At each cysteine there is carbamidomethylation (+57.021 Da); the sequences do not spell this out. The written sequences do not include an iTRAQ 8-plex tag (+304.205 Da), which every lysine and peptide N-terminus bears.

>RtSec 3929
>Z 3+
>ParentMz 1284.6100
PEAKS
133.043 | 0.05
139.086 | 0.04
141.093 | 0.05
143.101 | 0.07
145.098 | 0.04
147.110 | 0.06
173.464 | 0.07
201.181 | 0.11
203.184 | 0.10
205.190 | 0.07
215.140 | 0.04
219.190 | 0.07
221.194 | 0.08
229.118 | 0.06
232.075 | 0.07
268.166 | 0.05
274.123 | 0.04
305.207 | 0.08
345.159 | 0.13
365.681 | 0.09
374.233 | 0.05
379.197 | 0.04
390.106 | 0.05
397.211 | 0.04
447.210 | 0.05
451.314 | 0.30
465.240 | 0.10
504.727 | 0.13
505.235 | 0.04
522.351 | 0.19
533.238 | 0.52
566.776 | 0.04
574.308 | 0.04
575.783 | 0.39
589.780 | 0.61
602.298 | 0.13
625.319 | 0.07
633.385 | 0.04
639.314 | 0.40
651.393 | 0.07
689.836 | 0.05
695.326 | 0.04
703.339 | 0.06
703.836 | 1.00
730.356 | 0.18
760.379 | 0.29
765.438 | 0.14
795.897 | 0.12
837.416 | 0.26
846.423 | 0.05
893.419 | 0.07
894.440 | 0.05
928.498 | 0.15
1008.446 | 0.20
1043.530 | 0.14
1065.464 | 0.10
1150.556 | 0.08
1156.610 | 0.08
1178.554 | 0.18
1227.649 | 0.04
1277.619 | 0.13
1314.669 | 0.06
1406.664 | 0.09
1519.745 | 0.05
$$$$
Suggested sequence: CHQYDGLVELATICALCNDSALDYNEAK
Conf.: 99%
Modified residues: only the fixed ones | Theoretical neutral mass: 3850.8426 Da | Precursor error: -8.9 ppm | Backbone bonds with an ion: 21 of 27 | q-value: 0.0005 | Observed mass: 3850.808 Da | Residues the ladder does not order: I13-D19
What each peak is: Imm-C(cam) = 133.043 | internal-TI = 215.140 | internal-VE = 229.118 | internal-CA = 232.075 | internal-IC = 274.123 | internal-ICA = 345.159 | b3^2 = 365.681 | internal-CND = 390.106 | b4^2 = 447.210 | y1 = 451.314 | b1 = 465.240 | b5^2 = 504.727 | y2 = 522.351 | b6^2 = 533.238 | a2 = 574.308 | b7^2 = 589.780 | b2 = 602.298 | y3-H2O = 633.385 | b8^2 = 639.314 | y3 = 651.393 | b9-NH3^2 = 695.326 | b9^2 = 703.836 | b3 = 730.356 | b10^2 = 760.379 | y4 = 765.438 | b11^2 = 795.897 | b12-H2O^2 = 837.416 | b12^2 = 846.423 | b4 = 893.419 | b13-NH3^2 = 894.440 | y5 = 928.498 | b5 = 1008.446 | y6 = 1043.530 | b6 = 1065.464 | a7 = 1150.556 | y7 = 1156.610 | b7 = 1178.554 | y8 = 1227.649 | b8 = 1277.619 | y9 = 1314.669 | b9 = 1406.664 | b10 = 1519.745

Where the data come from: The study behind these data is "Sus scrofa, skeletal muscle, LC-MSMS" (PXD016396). The sample was prepared from Sus scrofa domesticus. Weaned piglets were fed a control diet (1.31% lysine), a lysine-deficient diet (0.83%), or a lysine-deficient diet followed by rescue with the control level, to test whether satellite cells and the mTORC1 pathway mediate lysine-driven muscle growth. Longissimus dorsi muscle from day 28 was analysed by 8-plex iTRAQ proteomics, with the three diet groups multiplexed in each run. The sample: run type: fraction series; strain: Duroc x Landrace x Large White crossbred; material: longissimus dorsi skeletal muscle; multiplexed diets: control (1.31% lysine), lysine deficiency (0.83% lysine), lysine rescue, pooled reference; fraction: 14. The sample was digested using trypsin. Spectra were acquired by HCD fragmentation; the instrument was Orbitrap Fusion.